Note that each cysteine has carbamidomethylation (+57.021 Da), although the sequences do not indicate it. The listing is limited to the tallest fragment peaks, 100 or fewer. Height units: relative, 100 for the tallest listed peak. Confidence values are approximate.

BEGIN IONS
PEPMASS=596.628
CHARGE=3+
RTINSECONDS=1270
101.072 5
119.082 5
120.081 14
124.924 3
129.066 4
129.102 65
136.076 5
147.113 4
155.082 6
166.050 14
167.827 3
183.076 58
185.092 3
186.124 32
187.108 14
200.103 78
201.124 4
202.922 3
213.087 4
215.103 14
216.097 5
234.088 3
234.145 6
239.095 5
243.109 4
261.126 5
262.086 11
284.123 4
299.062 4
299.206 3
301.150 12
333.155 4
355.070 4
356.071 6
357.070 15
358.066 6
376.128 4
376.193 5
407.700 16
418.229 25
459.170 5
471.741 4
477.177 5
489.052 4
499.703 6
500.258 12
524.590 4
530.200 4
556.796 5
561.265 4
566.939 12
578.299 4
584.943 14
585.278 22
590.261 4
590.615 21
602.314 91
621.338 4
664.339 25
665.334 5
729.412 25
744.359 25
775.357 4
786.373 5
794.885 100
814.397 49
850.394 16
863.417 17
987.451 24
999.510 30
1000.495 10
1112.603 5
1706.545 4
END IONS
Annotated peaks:
| m/z | ion |
|---|---|
| 101.07 | Q immonium |
| 129.10 | y1-H2O |
| 147.11 | y1 |
| 183.08 | b2-NH3 |
| 185.09 | internal PS |
| 186.12 | internal GK |
| 200.10 | b2 |
| 213.09 | internal PD |
| 216.10 | internal SQ |
| 234.15 | y2 |
| 262.09 | internal TC |
| 284.12 | b3-NH3 |
| 299.21 | internal IGK |
| 301.15 | b3 |
| 376.13 | internal CSQ |
| 407.70 | y8²⁺ |
| 418.23 | y4 |
| 477.18 | internal QTCS |
| 500.26 | y10²⁺ |
| 530.20 | b5-H2O |
| 556.80 | y11²⁺ |
| 590.62 | p-H2O³⁺ |
| 602.31 | y6 |
| 664.34 | y13²⁺ |
| 744.36 | y14²⁺ |
| 786.37 | y15-NH3²⁺ |
| 794.89 | y15²⁺ |
| 814.40 | y8 |
| 850.39 | y16-NH3²⁺ |
| 999.51 | y10 |
| 1112.60 | y11 |
Candidates:
1. AQTCSQIGKPDPSPSSK (very strong)
Chemical formula: C73H122N22O28S
Theoretical neutral mass: 1786.8520 Da
Explained intensity: 69%
Protein match: Zinc finger protein 503 (ZNF503, Q96F45)
Residues: 117-133
Order taken from the database: A1-Q2, S5-Q6, G8-K9, P10-D11, P12-S13, P14-S15

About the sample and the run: The biological source of the sample is Homo sapiens. HEK293T cells transfected with V5-tagged FIH, PHD3 or empty vector, treated with DMOG or untreated; anti-V5 immunoprecipitation, tryptic digestion, LC-MS/MS on Q Exactive (HCD), MaxQuant label-free quantification. Conditions of this sample: strain: HEK293T; medium: DMEM with 10% fetal calf serum and 2 mM glutamine; method: Q Exactive, HCD, label-free. Fragmentation | HCD.